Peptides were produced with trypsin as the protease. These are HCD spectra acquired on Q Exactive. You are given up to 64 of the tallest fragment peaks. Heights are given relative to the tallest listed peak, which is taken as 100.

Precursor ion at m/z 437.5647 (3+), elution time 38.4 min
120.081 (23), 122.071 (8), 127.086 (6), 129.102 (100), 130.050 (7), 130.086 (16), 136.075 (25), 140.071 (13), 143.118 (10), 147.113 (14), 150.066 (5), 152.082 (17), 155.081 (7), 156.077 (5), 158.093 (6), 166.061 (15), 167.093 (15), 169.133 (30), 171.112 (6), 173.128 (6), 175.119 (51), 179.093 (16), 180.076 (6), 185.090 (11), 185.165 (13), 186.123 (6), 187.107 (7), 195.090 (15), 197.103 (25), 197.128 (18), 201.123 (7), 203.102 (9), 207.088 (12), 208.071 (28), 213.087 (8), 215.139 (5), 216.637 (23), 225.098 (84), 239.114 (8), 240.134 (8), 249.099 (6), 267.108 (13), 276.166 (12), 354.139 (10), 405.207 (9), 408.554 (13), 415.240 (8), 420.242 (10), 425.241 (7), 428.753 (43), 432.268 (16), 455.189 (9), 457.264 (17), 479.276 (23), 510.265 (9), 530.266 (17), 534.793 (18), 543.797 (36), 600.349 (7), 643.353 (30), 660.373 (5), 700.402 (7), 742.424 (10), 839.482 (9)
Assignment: SHETPVLDRTR
Assignment confidence: 99%
Modified residues: none
Molecular formula: C54H91N19O19
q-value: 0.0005
Observed mass: 1309.672 Da
Stretches of unproven order: P5-V6, L7-D8
Matched peaks:
158.093 y1-17
169.133 int(PV-28)
175.119 y1
197.103 a2
197.128 int(PV)
207.088 b2-18
216.637 y3^2
225.098 b2
239.114 int(HE-28)
249.099 int(HE-18)
267.108 int(HE)
276.166 y2
354.139 b3
408.554 y10^3
415.240 y3-17
420.242 y7-17^2
425.241 int(PVLD)
428.753 y7^2
432.268 y3
455.189 b4
479.276 y8^2
530.266 y4-17
534.793 y9-18^2
543.797 y9^2
643.353 y5-17
660.373 y5
742.424 y6-17